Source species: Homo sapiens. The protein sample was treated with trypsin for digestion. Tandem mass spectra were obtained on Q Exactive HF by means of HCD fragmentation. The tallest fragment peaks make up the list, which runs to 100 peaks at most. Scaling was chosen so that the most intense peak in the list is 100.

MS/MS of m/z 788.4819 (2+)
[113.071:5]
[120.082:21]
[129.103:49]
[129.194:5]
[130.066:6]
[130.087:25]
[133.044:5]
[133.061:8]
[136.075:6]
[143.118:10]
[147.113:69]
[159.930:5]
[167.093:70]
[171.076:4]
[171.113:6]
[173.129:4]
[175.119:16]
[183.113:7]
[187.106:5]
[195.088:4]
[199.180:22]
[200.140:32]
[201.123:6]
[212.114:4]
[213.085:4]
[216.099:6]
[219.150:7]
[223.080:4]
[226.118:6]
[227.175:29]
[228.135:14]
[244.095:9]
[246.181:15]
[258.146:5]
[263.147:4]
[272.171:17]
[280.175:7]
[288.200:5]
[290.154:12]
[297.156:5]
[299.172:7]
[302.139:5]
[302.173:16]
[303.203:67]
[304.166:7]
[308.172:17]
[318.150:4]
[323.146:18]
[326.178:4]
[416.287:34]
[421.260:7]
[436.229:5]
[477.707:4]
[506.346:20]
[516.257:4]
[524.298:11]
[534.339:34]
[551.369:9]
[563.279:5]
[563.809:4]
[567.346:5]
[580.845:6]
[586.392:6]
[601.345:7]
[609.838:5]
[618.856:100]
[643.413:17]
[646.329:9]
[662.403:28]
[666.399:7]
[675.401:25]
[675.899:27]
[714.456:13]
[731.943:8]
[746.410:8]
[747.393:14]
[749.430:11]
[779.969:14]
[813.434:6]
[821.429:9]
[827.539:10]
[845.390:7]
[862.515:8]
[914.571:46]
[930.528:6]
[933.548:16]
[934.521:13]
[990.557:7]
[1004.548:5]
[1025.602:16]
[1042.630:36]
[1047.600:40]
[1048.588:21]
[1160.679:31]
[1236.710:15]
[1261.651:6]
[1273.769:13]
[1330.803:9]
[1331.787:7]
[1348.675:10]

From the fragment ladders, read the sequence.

For the precursor at m/z 788.4819 in charge state 2+, the neutral mass is 1574.949 Da.

From a start of water plus a proton (19.018), the y ions read from the C-terminal end:
y1 147.113: +128.095 = K
y2 246.181: +99.068 = V
y3 303.203: +57.022 = G
y4 416.287: +113.084 = L/I
y6 586.392: +170.105 = a gap (could be A + V, or G + L/I, in either order)
y7 643.413: +57.021 = G
y8 714.456: +71.043 = A
y9 827.539: +113.083 = L/I
y10 914.571: +87.032 = S
y11 1042.630: +128.059 = Q
y12 1236.710: +194.080 = H(+57.02)
End of the y ladder to MH+: 339.25 = a gap, not read here

Stepping through the b ions from the N-terminus, beginning from a proton (1.007):
b2 227.175: +226.168 = a mass that would fit L/I + L/I
b 534.339: +307.164 = a gap, not read here
b 662.403: +128.064 = Q
b 749.430: +87.027 = S
b 862.515: +113.085 = L/I
b 933.548: +71.033 = A
b 990.557: +57.009 = G
b 1160.679: +170.122 = a gap (could be A + V, or G + L/I, in either order)
b 1273.769: +113.090 = L/I
b 1330.803: +57.034 = G
Interval from the last b ion to the full peptide (MH+ less H2O): 227.14 = a gap (could be A + R, or L/I + N, or Q + V, in either order)

Between the cleavages of b 227.175 and y 1236.710, by the precursor mass: 113.08 = L/I

That gives <226.168>LH[Carbamidomethyl]QSLAG<170.122>LGVK; these steps do not settle the rest. L is written for L/I.

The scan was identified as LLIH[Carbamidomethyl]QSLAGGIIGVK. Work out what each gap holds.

226.168: LL, 226.168 by calculation
170.122: GI, 170.106 by calculation
Peptide mass: 1574.951 Da (calculated).

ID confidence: probable
Marked peaks:
129.103 → y1-H2O
130.087 → y1-NH3
143.118 → internal GI-CO
147.113 → y1
171.113 → internal GI
173.129 → internal SL-CO
183.113 → internal SL-H2O
199.180 → a2
201.123 → internal SL
216.099 → internal QS
227.175 → b2
228.135 → internal GGI
246.181 → y2
280.175 → internal IH[Carbamidomethyl]-CO
299.172 → internal LAGG
303.203 → y3
308.172 → internal IH[Carbamidomethyl]
323.146 → internal H[Carbamidomethyl]Q
416.287 → y4
436.229 → internal IH[Carbamidomethyl]Q
506.346 → a4
524.298 → b10++
534.339 → b4
580.845 → b11++
586.392 → y6
618.856 → y12++
643.413 → y7
662.403 → b5
666.399 → y13-H2O++
675.401 → y13++
675.899 → y13++ isotope
714.456 → y8
731.943 → y14++
749.430 → b6
779.969 → precursor-NH3++
827.539 → y9
862.515 → b7
914.571 → y10
933.548 → b8
990.557 → b9
1025.602 → y11-NH3
1042.630 → y11
1047.600 → b10
1160.679 → b11
1236.710 → y12
1273.769 → b12
1330.803 → b13
1331.787 → y13-H2O